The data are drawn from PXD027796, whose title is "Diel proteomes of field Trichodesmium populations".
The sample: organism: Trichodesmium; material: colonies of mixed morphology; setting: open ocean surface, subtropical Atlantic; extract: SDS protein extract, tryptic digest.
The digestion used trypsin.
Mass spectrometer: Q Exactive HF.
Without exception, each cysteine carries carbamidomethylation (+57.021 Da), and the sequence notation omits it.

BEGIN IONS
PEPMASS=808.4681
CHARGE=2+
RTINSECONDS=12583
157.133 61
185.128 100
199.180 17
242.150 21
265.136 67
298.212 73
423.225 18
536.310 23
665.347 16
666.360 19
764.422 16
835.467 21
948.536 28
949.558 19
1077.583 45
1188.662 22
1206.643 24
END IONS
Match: none found
Neutral mass: 1614.922 Da